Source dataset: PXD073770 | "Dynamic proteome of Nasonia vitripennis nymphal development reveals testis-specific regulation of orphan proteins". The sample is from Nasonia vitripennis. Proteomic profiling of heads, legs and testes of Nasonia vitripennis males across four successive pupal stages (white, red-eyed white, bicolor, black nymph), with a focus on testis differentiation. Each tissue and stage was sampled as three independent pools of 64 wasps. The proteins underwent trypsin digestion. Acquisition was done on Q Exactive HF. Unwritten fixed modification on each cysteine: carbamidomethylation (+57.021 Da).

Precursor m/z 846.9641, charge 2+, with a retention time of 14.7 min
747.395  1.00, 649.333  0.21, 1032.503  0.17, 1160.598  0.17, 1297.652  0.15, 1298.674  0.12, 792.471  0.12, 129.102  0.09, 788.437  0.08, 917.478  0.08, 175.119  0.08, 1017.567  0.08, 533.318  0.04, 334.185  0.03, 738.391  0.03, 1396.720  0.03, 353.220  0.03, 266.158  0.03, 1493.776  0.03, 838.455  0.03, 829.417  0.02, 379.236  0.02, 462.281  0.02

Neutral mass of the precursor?
The neutral mass is 1691.914 Da, from (m/z − 1.00728) × 2.

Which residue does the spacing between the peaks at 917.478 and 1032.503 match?
It works out to 115.025, which fits aspartate (D) (residue mass 115.027).

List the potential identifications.
AKPVHKDEHSILYR (very strong)

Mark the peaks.
175.119  y1
266.158  HK internal
334.185  PVH internal
379.236  b4-NH3
462.281  KPVH internal
533.318  b5
649.333  y10(2+)
738.391  y12-H2O(2+)
747.395  y12(2+)
788.437  y6
917.478  y7
1032.503  y8
1160.598  y9
1297.652  y10
1396.720  y11
1493.776  y12

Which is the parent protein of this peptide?
long-chain-fatty-acid--CoA ligase (100117877, A0A7M7H4A5), residues 54 to 67.

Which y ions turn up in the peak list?
y1, y6, y7, y8, y9, y10, y11 and y12.

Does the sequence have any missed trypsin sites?
missed=1; after K6.

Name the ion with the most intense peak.
The peak at m/z 747.395 is assigned to y12(2+), which represents the last 12 residues (PVHKDEHSILYR), charge 2+.